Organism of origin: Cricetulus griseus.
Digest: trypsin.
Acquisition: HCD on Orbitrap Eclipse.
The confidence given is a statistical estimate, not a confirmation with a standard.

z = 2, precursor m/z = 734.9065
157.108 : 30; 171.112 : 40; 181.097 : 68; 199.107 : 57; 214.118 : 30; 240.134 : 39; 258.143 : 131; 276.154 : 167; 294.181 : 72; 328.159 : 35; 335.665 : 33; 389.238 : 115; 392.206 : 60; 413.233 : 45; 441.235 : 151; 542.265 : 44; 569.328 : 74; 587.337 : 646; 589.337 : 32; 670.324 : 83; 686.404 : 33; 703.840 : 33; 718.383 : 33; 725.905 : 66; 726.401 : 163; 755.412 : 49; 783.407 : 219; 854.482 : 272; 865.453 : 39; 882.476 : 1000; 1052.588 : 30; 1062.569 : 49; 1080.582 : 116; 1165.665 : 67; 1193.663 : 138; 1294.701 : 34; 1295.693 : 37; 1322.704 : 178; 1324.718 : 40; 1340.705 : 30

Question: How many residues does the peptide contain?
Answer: Length: 12 residues.

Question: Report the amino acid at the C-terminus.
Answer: Lysine [K].

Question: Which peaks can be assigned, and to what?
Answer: {"int. PT-CO": 171.112, "int. PT-H2O": 181.097, "int. PT": 199.107, "y2-H2O+": 258.143, "y2+": 276.154, "y3+": 389.238, "b6++": 392.206, "int. PTLE": 441.235, "b4+": 542.265, "y5-H2O+": 569.328, "y5+": 587.337, "b5+": 670.324, "y6+": 686.404, "precursor-H2O++": 725.905, "precursor-NH3++": 726.401, "a6+": 755.412, "b6+": 783.407, "a7+": 854.482, "b7-NH3+": 865.453, "b7+": 882.476, "a9+": 1052.588, "b9-H2O+": 1062.569, "b9+": 1080.582, "a10+": 1165.665, "b10+": 1193.663, "y11-H2O+": 1294.701, "y11-H2O+ M+1": 1295.693, "b11+": 1322.704}

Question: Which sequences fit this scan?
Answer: RQQEQLVPTLEK
Est. probability: 99%

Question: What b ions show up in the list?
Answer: b4, b5, b6, b7, b9, b10 and b11.

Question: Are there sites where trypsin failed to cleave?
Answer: n = 1; after R1.

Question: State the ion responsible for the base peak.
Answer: The peak at m/z 882.476 comes from b7+, that is, the first 7 residues (RQQEQLV), charge 1+.

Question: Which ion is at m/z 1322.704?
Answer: The ion b11+ gives the peak at m/z 1322.704; it corresponds to the first 11 residues (RQQEQLVPTLE), charge 1+.